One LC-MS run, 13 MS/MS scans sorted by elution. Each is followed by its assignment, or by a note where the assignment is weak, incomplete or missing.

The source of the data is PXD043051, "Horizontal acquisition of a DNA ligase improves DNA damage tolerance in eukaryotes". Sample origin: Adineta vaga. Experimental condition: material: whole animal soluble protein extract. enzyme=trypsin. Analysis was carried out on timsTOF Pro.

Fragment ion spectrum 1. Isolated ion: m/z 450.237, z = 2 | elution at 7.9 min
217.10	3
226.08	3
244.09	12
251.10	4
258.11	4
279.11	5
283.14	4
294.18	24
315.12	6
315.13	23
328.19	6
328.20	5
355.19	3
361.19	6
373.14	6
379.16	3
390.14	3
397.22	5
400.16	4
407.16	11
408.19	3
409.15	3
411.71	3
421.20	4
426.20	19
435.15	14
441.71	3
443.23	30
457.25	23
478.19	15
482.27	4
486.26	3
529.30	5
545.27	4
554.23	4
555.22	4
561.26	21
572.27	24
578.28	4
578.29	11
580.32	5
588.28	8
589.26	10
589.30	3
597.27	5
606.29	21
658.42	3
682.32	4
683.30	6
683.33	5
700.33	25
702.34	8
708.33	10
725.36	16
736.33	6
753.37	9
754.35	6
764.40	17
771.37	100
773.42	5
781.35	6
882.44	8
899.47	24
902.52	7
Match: KAQDYFK [very strong, 99%]
Measured neutral mass: 898.459 Da
Fragment ions: [(294.18, "y2"), (315.13, "int. AQD"), (328.19, "b3"), (407.16, "int. QDY"), (426.20, "b4-NH3"), (443.23, "b4"), (457.25, "y3"), (478.19, "int. AQDY"), (554.23, "int. QDYF"), (572.27, "y4"), (578.29, "a5"), (588.28, "b5-H2O"), (589.26, "b5-NH3"), (606.29, "b5"), (682.32, "y5-H2O"), (683.30, "y5-NH3"), (700.33, "y5"), (725.36, "a6"), (736.33, "b6-NH3"), (753.37, "b6"), (754.35, "y6-NH3"), (771.37, "y6"), (899.47, "p")]

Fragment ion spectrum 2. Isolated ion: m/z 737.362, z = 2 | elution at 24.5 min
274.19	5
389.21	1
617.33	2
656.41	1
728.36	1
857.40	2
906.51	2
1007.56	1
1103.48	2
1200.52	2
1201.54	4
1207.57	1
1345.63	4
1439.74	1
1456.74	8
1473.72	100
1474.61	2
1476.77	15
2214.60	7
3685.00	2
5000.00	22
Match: LTRPC[Carbamidomethyl]NDLDDVR [strong, 90%]
Measured neutral mass: 1472.709 Da
Fragment ions: [(274.19, "y2"), (389.21, "y3"), (617.33, "y5"), (728.36, "p-H2O^2"), (857.40, "b7"), (1103.48, "y9"), (1200.52, "b10"), (1473.72, "p")]

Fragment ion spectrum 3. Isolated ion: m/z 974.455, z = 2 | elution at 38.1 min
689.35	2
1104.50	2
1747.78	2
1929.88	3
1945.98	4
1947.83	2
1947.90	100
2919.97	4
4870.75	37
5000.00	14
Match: SLINDETAWNDRQEEK [weak, 60%] / something else [weak, 40%]
Measured neutral mass: 1946.895 Da
Fragment ions: [(689.35, "y5"), (1104.50, "y8"), (1747.78, "y14"), (1947.90, "p")]

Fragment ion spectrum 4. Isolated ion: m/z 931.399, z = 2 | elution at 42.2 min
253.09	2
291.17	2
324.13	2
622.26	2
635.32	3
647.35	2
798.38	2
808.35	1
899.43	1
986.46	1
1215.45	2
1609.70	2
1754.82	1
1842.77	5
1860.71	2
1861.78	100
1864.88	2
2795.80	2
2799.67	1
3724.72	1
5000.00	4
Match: HDAPILSC[Carbamidomethyl]C[Carbamidomethyl]WSEDGSK [strong, 90%]
Measured neutral mass: 1860.783 Da
Fragment ions: [(253.09, "b2"), (291.17, "y3"), (324.13, "b3"), (622.26, "y6"), (647.35, "b6"), (808.35, "y7"), (1215.45, "y10"), (1609.70, "y14"), (1861.78, "p")]

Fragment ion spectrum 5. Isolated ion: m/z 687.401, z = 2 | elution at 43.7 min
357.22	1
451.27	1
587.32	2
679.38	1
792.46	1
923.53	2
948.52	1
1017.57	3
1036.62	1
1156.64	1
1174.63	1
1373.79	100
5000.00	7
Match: SLRPQIVEIYR [strong, 90%]
Measured neutral mass: 1372.787 Da
Fragment ions: [(357.22, "b3"), (451.27, "y3"), (679.38, "y5"), (792.46, "y6"), (923.53, "b8"), (1017.57, "y8"), (1036.62, "b9"), (1156.64, "y9-NH3"), (1373.79, "p")]

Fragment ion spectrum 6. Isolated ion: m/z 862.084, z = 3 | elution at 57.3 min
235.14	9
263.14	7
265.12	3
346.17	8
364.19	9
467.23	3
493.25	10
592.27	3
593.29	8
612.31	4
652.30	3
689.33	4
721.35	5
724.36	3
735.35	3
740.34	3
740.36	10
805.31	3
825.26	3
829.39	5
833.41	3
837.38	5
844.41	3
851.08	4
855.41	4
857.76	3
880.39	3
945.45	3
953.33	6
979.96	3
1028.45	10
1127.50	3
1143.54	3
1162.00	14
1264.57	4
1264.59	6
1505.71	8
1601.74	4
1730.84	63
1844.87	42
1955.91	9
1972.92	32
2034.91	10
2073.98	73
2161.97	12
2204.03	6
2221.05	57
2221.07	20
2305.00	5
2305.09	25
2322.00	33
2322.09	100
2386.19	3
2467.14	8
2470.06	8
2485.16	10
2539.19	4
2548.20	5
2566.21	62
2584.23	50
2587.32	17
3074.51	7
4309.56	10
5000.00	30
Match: VYTFTQNPQQLHVFETC[Carbamidomethyl]TNTR [very strong, 99%]
Measured neutral mass: 2583.230 Da
Fragment ions: [(235.14, "a2"), (263.14, "b2"), (346.17, "b3-H2O"), (364.19, "b3"), (493.25, "b4-H2O"), (612.31, "b5"), (689.33, "y11^2"), (740.36, "b6"), (837.38, "b7-NH3"), (1028.45, "y8"), (1127.50, "y9"), (1264.57, "y10"), (1505.71, "y12"), (1730.84, "y14"), (1844.87, "y15"), (1955.91, "y16-NH3"), (1972.92, "y16"), (2073.98, "y17"), (2204.03, "y18-NH3"), (2221.05, "y18"), (2305.09, "y19-NH3"), (2322.09, "y19"), (2467.14, "y20-H2O"), (2485.16, "y20"), (2584.23, "p")]

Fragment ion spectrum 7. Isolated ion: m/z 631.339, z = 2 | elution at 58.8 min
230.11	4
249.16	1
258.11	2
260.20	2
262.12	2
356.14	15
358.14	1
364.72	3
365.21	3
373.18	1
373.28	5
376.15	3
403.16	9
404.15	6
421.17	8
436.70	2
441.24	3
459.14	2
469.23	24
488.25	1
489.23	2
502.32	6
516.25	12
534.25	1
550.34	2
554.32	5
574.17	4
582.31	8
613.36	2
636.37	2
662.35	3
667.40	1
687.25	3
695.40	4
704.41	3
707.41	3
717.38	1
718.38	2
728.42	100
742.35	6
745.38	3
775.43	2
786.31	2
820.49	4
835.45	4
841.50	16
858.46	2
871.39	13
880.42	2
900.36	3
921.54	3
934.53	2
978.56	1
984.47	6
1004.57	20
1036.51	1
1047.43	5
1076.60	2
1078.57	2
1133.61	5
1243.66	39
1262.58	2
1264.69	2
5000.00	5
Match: QEYLPEELIK [very strong, 99%]
Measured neutral mass: 1260.663 Da
Fragment ions: [(230.11, "a2"), (258.11, "b2"), (260.20, "y2"), (356.14, "int. PEE"), (364.72, "y6^2"), (373.28, "y3"), (403.16, "b3-H2O"), (404.15, "b3-NH3"), (421.17, "b3"), (469.23, "int. LPEE"), (502.32, "y4"), (516.25, "b4-H2O"), (534.25, "b4"), (582.31, "int. PEELI"), (613.36, "y5-H2O"), (728.42, "y6"), (742.35, "b6-H2O"), (841.50, "y7"), (871.39, "b7-H2O"), (984.47, "b8-H2O"), (1004.57, "y8"), (1133.61, "y9")]

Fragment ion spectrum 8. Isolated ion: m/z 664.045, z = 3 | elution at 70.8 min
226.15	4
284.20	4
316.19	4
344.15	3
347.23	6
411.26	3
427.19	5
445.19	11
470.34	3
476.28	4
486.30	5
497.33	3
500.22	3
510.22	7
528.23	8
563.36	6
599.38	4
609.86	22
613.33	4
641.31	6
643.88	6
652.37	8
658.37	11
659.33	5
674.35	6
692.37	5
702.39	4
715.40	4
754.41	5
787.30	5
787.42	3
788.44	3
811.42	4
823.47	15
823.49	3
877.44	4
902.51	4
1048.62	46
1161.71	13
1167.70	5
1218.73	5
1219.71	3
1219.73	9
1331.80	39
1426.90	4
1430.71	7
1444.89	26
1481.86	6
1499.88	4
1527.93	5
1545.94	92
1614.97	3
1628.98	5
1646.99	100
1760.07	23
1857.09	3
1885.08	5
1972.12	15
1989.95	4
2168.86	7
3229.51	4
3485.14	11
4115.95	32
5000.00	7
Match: DDLTTLIGLPKPIHESIK [very strong, 99%]
Measured neutral mass: 1989.113 Da
Fragment ions: [(226.15, "int. PK"), (284.20, "int. LIG"), (316.19, "int. LTT"), (344.15, "b3"), (347.23, "y3"), (427.19, "b4-H2O"), (445.19, "b4"), (476.28, "y4"), (528.23, "b5-H2O"), (609.86, "y11^2"), (613.33, "y5"), (641.31, "b6-H2O"), (658.37, "p-NH3^3"), (659.33, "b6"), (702.39, "int. PKPIHE"), (754.41, "b7-H2O"), (811.42, "b8-H2O"), (823.47, "y7"), (1048.62, "y9"), (1161.71, "y10"), (1218.73, "y11"), (1331.80, "y12"), (1444.89, "y13"), (1527.93, "y14-H2O"), (1545.94, "y14"), (1628.98, "y15-H2O"), (1646.99, "y15"), (1760.07, "y16"), (1857.09, "y17-H2O")]

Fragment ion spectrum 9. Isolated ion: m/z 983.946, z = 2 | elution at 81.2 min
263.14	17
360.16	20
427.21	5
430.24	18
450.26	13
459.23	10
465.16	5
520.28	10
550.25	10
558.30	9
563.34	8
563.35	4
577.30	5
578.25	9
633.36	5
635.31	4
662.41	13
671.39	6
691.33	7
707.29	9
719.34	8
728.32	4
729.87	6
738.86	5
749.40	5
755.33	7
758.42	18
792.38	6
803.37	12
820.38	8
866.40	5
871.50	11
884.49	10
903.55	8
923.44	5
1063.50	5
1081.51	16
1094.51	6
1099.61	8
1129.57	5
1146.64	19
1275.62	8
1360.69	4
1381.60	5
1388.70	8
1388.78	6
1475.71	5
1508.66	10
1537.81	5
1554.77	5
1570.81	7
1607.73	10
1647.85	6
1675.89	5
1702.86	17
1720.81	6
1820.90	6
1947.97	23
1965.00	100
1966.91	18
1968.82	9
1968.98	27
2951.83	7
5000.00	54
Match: DMIVQDDDLEC[Carbamidomethyl]IMIEK [strong, 90%]
Measured neutral mass: 1965.877 Da
Fragment ions: [(360.16, "b3"), (459.23, "b4"), (520.28, "y4"), (633.36, "y5"), (1508.66, "y12"), (1607.73, "y13"), (1720.81, "y14")]
Probable second peptide in the scan: YEDGIEINEQIVITTTK/2 at m/z 983.51, with y4 450.26, b4 465.16, y5 563.34, y6 662.41, b6 707.29, b7 820.38, y8 903.55, y10 1146.64

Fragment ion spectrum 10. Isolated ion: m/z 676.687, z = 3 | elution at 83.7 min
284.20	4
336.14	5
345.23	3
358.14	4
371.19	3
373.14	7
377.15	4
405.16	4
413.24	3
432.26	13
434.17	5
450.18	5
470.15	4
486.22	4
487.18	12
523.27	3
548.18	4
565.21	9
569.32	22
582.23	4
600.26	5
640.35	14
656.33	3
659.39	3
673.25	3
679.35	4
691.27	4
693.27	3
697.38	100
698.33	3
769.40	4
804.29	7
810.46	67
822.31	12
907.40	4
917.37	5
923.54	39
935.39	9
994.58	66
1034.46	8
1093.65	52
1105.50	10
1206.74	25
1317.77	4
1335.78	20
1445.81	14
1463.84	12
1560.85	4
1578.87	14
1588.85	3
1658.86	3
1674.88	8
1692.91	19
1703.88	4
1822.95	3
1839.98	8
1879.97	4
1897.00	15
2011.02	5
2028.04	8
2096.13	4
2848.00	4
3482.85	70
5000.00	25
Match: MGFNDQEIVALIGAHSLGR [very strong, 99%]
Measured neutral mass: 2027.039 Da
Fragment ions: [(284.20, "int. IVA"), (336.14, "b3"), (345.23, "y3"), (358.14, "int. NDQ"), (371.19, "int. QEI"), (373.14, "int. DQE"), (377.15, "int. FND"), (413.24, "int. EIVA"), (432.26, "y4"), (434.17, "int. GFND"), (450.18, "b4"), (486.22, "int. DQEI"), (487.18, "int. NDQE"), (548.18, "b5-NH3"), (565.21, "b5"), (569.32, "y5"), (640.35, "y6"), (659.39, "y13-H2O^2"), (693.27, "b6"), (697.38, "y7"), (810.46, "y8"), (822.31, "b7"), (907.40, "a8"), (923.54, "y9"), (935.39, "b8"), (994.58, "y10"), (1034.46, "b9"), (1093.65, "y11"), (1105.50, "b10"), (1206.74, "y12"), (1317.77, "y13-H2O"), (1335.78, "y13"), (1445.81, "y14-H2O"), (1463.84, "y14"), (1560.85, "y15-H2O"), (1578.87, "y15"), (1674.88, "y16-H2O"), (1692.91, "y16"), (1822.95, "y17-NH3"), (1839.98, "y17"), (1879.97, "y18-NH3"), (1897.00, "y18"), (2028.04, "p")]

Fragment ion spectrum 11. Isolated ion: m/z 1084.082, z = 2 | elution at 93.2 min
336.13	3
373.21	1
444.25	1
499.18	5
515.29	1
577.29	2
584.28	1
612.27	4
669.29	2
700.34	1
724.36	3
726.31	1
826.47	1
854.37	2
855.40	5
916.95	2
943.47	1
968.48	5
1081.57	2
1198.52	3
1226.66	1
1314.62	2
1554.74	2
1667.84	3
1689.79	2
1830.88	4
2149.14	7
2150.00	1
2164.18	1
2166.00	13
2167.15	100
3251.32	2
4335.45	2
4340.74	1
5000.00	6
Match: EKLNLDIDGLIADLEAAPEK [strong, 90%]
Measured neutral mass: 2166.149 Da
Fragment ions: [(373.21, "y3"), (444.25, "y4"), (515.29, "y5"), (826.47, "b7"), (855.40, "y8-NH3"), (943.47, "y9"), (1226.66, "y12"), (2167.15, "p")]

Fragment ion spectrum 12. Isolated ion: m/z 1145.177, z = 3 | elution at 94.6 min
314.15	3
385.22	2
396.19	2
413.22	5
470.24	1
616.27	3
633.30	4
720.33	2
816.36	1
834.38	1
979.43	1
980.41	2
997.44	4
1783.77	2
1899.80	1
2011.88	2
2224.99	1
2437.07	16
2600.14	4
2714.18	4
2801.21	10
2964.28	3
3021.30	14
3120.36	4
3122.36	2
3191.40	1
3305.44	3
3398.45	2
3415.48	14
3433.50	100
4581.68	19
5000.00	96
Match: GANAVGYSNYPDNVIDGFC[Carbamidomethyl]QMAVDHGMDIFR [strong, 90%]
Measured neutral mass: 3432.509 Da
Fragment ions: [(314.15, "b4"), (385.22, "a5"), (396.19, "b5-NH3"), (413.22, "b5"), (470.24, "b6"), (616.27, "b7-NH3"), (633.30, "b7"), (720.33, "b8"), (816.36, "b9-H2O"), (834.38, "b9"), (979.43, "b10-H2O"), (980.41, "b10-NH3"), (997.44, "b10"), (1783.77, "y15"), (2011.88, "y17"), (2224.99, "y19"), (2437.07, "y21"), (2600.14, "y22"), (2714.18, "y23"), (2801.21, "y24"), (2964.28, "y25"), (3021.30, "y26"), (3120.36, "y27"), (3191.40, "y28"), (3305.44, "y29"), (3433.50, "p")]

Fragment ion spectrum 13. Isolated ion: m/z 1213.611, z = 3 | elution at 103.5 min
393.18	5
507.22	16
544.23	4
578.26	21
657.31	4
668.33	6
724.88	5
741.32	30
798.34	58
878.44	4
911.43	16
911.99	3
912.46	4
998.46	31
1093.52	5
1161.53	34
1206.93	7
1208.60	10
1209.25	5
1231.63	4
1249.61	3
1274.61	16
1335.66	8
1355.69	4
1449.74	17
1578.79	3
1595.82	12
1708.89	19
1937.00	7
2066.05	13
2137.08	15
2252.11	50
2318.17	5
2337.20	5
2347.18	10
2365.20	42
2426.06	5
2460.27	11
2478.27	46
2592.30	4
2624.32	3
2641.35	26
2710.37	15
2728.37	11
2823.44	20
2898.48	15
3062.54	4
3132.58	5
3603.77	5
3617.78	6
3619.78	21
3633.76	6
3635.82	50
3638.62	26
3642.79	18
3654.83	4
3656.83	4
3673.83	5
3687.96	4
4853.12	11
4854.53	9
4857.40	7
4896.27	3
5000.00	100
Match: DHTSPLNLNTLELFILDEADILYSLGYANDMK [very strong, 99%]
Measured neutral mass: 3637.811 Da
Fragment ions: [(393.18, "y3"), (507.22, "y4"), (578.26, "y5"), (668.33, "b12^2"), (724.88, "b13^2"), (741.32, "y6"), (798.34, "y7"), (878.44, "b8"), (911.43, "y8"), (998.46, "y9"), (1093.52, "b10"), (1161.53, "y10"), (1274.61, "y11"), (1335.66, "b12"), (1355.69, "b24-H2O^2"), (1449.74, "b26^2"), (1578.79, "b14-NH3"), (1595.82, "b14"), (1708.89, "b15"), (1937.00, "b17"), (2066.05, "b18"), (2137.08, "b19"), (2252.11, "b20"), (2337.20, "a21"), (2347.18, "b21-H2O"), (2365.20, "b21"), (2460.27, "b22-H2O"), (2478.27, "b22"), (2624.32, "b23-NH3"), (2641.35, "b23"), (2710.37, "b24-H2O"), (2728.37, "b24"), (2823.44, "b25-H2O"), (2898.48, "b26"), (3132.58, "b28")]